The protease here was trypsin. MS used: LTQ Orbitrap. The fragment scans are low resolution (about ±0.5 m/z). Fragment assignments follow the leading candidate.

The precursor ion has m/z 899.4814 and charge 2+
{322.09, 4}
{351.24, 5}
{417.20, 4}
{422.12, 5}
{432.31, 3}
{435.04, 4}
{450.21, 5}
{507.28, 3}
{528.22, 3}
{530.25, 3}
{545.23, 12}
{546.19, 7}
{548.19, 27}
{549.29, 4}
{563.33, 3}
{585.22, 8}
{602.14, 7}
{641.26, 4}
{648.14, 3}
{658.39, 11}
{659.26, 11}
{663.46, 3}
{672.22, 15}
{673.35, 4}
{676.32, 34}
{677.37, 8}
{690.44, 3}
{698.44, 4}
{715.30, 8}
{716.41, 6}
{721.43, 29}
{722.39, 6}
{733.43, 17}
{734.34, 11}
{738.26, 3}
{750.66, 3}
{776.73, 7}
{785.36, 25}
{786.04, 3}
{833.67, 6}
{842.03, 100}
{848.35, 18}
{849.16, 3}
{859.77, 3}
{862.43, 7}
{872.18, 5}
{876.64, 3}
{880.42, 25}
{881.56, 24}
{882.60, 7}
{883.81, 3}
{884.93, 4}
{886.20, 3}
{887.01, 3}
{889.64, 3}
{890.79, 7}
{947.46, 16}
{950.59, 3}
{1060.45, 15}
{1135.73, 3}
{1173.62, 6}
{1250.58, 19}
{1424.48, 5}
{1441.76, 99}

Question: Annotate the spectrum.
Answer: y4-H2O (530.25), y4 (548.19), y4 isotope (549.29), b7-NH3 or y13 2+ (721.43), y6 (734.34), b7 (738.26), y14 2+ (785.36), y15 2+ (842.03), y7 (848.35), y7 isotope (849.16), y8 (947.46), b9 (950.59), y9 (1060.45), b11 (1135.73), y10 (1173.62), b12 (1250.58), y13 (1441.76)

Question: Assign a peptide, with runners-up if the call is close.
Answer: DLKPGNLLVNADC(cam)QLK
Match probability: 99%

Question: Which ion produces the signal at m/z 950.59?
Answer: That's b9 at m/z 950.59, in other words the first 9 residues (DLKPGNLLV), charge 1+.

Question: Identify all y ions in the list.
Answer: y4, y6, y7, y8, y9, y10, y13, y14 and y15.

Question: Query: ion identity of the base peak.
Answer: m/z 842.03 is labelled y15 2+, which refers to the last 15 residues (LKPGNLLVNADCQLK), charge 2+.